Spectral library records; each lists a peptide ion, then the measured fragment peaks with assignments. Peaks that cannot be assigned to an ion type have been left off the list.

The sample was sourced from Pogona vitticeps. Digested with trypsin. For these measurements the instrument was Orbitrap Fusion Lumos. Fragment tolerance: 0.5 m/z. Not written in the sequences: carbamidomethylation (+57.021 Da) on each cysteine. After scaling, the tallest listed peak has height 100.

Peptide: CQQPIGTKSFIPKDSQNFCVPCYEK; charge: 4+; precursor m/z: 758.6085
[258.17,14.4%] (y2-H2O)
[289.15,20.7%] (b2)
[417.27,19.0%] (b3)
[696.37,100.0%] (y5)
[754.41,31.2%] (precursor-H2O++++)
[767.45,15.1%] (b7-H2O)
[795.40,36.1%] (y6)
[872.74,73.2%] (y22+++)
[886.65,59.4%] (y14++)
[955.44,63.5%] (y7)
[1060.12,29.7%] (y17++)
[1102.54,24.3%] (y8)
[1216.55,14.4%] (y9)
[1260.63,24.7%] (b11)
Est. probability: 99%

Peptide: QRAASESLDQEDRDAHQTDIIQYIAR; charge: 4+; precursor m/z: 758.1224
[626.40,11.7%] (b6-NH3)
[646.78,36.2%] (b17+++)
[650.48,28.6%] (y5)
[680.75,41.7%] (b18+++)
[718.87,100.0%] (b19+++)
[763.53,40.3%] (y6)
[801.67,48.0%] (b14++)
[837.16,54.2%] (b15++)
[876.57,35.7%] (y7)
[905.69,59.3%] (b16++)
[991.62,28.2%] (y8)
[1092.70,45.8%] (y9)
[1190.72,15.3%] (b21++)
[1220.71,12.5%] (y10)
Est. probability: 99%

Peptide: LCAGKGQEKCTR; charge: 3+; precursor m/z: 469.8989
[246.24,3.5%] (a2)
[274.15,6.6%] (b2)
[432.39,23.2%] (y11+++)
[436.31,5.1%] (y3)
[439.88,8.2%] (y7++)
[464.26,2.4%] (precursor-H2O+++)
[503.81,7.6%] (y8++)
[532.47,25.4%] (y9++)
[564.36,5.2%] (y4)
[567.99,100.0%] (y10++)
[639.10,14.8%] (y11-H2O++)
[648.00,91.4%] (y11++)
[693.36,5.3%] (y5)
[821.42,4.2%] (y6)
[861.38,2.1%] (y7-NH3)
[878.45,22.6%] (y7)
[1006.55,1.6%] (y8)
[1063.55,3.5%] (y9)
Est. probability: 99%

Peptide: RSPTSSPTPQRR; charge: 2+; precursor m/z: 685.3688
[175.12,19.2%] (y1)
[607.57,48.0%] (y11++)
[676.74,100.0%] (precursor-H2O++)
[1039.65,2.0%] (b10)
[1126.63,2.3%] (y10)
[1178.58,3.0%] (b11-NH3)
[1195.64,49.8%] (b11)
[1213.69,3.4%] (y11)
Est. probability: 99%